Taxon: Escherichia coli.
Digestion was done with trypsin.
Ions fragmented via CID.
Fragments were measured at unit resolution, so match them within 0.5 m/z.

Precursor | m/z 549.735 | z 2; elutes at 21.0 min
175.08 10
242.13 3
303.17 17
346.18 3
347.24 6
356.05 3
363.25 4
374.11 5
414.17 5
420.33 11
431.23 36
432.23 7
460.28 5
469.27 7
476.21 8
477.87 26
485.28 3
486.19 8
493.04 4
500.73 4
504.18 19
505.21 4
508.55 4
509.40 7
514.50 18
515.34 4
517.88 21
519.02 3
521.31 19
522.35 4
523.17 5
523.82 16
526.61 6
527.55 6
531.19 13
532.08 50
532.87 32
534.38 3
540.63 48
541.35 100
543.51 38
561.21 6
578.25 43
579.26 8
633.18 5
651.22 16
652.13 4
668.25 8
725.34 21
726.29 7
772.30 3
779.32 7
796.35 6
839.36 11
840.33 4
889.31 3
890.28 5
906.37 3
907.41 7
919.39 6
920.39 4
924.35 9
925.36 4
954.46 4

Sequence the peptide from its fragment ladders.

The precursor m/z of 549.735 at charge 2+ translates to a neutral mass of 1097.455 Da.

From a start of water plus a proton (19.018), the y ions read from the C-terminal end:
y1 175.08: +156.06 = R
y2 303.17: +128.09 = K/Q
y3 431.23: +128.06 = K/Q
y4 578.25: +147.02 = perhaps F, or M(+15.99)
y5 725.34: +147.09 = F
y6 839.36: +114.02 = N
y7 954.46: +115.10 = D
Mass difference, last y ion to MH+: 144.00 = perhaps G + S (order unknown)

b ions, from the N-terminus, starting at a proton (1.007):
b 374.11: +373.10 = a stretch of undetermined residues
b 668.25: +294.14 = perhaps F + F, or F + M(+15.99), or M + Y, or M(+15.99) + M(+15.99) (order unknown)
b 796.35: +128.10 = K/Q
b 924.35: +128.00 = K/Q
MH+ - H2O - last b ion: 156.10 = R

These singly charged ions give only part of the sequence: {144.00}DNF{147.02}(K/Q)(K/Q)R.

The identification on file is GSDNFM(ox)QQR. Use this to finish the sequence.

144.00 = GS (calculated 144.053)
147.02 = M(ox) (calculated 147.035)
Total: 1097.456 Da calculated, 1097.455 Da from the precursor.

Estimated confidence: confident
Explained peaks: 175.08 [y(1)], 242.13 [b(3)-H2O], 303.17 [y(2)], 346.18 [a(4)], 356.05 [b(4)-H2O], 363.25 [y(5)(2+)], 374.11 [b(4)], 414.17 [y(3)-NH3], 420.33 [y(6)(2+)], 431.23 [y(3)], 432.23 [y(3) 13C], 477.87 [y(7)(2+)], 504.18 [b(5)-NH3], 505.21 [b(5)-NH3 13C], 521.31 [y(8)(2+) or b(5)], 540.63 [prec-H2O(2+)], 561.21 [y(4)-NH3], 578.25 [y(4)], 579.26 [y(4) 13C], 651.22 [b(6)-NH3], 652.13 [b(6)-NH3 13C], 668.25 [b(6)], 725.34 [y(5)], 726.29 [y(5) 13C], 779.32 [b(7)-NH3], 796.35 [b(7)], 839.36 [y(6)], 840.33 [y(6) 13C], 906.37 [b(8)-H2O], 907.41 [b(8)-NH3], 924.35 [b(8)], 925.36 [b(8) 13C], 954.46 [y(7)]